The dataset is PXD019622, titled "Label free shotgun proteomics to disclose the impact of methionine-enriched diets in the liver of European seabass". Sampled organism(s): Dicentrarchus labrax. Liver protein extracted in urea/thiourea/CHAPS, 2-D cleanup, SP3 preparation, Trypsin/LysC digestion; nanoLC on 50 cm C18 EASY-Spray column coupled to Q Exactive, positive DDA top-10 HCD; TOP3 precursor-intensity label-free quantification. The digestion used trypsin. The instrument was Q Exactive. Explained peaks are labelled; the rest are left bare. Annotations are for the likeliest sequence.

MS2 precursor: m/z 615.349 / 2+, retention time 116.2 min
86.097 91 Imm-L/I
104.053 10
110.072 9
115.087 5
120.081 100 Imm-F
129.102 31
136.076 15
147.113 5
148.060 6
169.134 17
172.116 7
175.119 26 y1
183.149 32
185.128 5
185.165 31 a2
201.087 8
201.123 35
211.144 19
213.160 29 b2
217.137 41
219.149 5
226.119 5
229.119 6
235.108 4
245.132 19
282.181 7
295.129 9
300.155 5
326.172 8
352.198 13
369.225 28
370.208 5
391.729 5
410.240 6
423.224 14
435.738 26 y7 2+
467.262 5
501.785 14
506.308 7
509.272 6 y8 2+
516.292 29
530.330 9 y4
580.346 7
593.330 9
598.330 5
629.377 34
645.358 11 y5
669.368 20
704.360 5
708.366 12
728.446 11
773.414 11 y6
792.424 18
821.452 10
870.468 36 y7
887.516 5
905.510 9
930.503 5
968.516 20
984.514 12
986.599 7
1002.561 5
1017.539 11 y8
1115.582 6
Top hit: LVFPQDLLER 0.99
PTMs: none; Formula: C57H92N14O16; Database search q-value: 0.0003; Source protein: Minor histocompatibility antigen H13 (hm13, A0A8C4IDQ0); Protein positions: 285-294; Taxon: Dicentrarchus labrax; Order not fixed by the main ion series: L1-V2, L7-E9